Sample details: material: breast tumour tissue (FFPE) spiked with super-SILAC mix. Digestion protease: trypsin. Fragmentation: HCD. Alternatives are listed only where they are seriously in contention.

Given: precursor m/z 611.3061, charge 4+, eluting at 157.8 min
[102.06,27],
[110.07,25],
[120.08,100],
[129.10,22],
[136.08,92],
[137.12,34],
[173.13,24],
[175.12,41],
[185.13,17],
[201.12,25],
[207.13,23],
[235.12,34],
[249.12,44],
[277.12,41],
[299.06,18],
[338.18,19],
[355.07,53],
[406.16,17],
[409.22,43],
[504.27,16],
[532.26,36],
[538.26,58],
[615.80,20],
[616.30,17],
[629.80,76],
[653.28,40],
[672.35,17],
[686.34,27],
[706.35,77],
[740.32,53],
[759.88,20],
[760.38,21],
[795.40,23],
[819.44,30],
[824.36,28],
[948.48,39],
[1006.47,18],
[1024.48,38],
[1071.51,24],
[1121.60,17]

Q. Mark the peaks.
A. imm E at 102.06, imm H at 110.07, imm F at 120.08, imm Y at 136.08, internal LS-CO at 173.13, y1+ at 175.12, internal AL at 185.13, internal LS at 201.12, internal PH-CO at 207.13, internal PH at 235.12, y2+ at 338.18, y3+ at 409.22, a4+ at 504.27, b4+ at 532.26, y4+ at 538.26, b10++ at 629.80, y5+ at 653.28, b11++ at 686.34, y6+ at 740.32, b12++ at 759.88, b12++ isotope at 760.38, b13++ at 795.40, b6+ at 824.36, b8-H2O+ at 1006.47, b8+ at 1024.48, y9+ at 1071.51

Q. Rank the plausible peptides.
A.
1. NRNFYELSPHIFALSDEAYR, 99%

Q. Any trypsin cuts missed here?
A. Total missed: 1 (after R2).

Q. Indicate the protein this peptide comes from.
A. Unconventional myosin-Ib (MYO1B, O43795), residues 74 to 93.